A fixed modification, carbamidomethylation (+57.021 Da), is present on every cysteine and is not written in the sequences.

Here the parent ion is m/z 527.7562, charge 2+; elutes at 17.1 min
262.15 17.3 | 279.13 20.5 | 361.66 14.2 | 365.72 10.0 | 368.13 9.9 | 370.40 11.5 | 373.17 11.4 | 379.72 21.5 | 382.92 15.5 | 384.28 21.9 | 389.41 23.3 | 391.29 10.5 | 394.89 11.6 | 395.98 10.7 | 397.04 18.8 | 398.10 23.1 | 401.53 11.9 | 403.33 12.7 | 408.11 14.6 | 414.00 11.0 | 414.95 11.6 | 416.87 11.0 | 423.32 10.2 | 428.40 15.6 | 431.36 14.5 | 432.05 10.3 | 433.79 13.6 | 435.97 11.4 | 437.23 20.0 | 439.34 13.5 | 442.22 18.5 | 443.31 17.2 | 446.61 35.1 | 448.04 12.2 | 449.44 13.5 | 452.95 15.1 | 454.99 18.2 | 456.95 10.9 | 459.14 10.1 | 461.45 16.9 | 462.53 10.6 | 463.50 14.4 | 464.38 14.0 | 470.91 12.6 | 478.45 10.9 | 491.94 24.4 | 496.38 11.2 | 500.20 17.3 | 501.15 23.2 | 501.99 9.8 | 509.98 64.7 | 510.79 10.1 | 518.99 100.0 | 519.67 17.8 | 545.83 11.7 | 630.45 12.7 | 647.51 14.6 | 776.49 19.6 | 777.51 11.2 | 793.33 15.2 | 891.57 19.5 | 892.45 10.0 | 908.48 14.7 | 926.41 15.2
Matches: {"YDEKKEDK": "99%"}
PTMs: none; Molecular formula: C45H71N11O18; Precursor error: -0.0 ppm; Matched intensity: 28%; Cleavages seen: 6 of 7; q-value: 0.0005; Measured neutral mass: 1053.498 Da; Stretches of unproven order: none
Interpreted peaks:
262.15,y2
279.13,b2
391.29,y3
408.11,b3
446.61,y7++
518.99,p-H2O++
647.51,y5
776.49,y6
777.51,y6 13C
793.33,b6
891.57,y7
892.45,y7 13C
908.48,b7

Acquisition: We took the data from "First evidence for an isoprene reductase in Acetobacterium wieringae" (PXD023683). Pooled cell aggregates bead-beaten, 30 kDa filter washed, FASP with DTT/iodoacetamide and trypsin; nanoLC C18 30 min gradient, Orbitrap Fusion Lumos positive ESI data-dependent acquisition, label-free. Sample conditions: organism: enrichment culture (Acetobacterium wieringae and Comamonas sp.); material: cells; medium: H2/bicarbonate minimal medium; treatment: isoprene; time: 10 days. The peptides result from digestion with trypsin. Instrument and fragmentation method: Orbitrap Fusion Lumos, HCD. Low-resolution MS/MS; allow 0.5 m/z on fragment masses.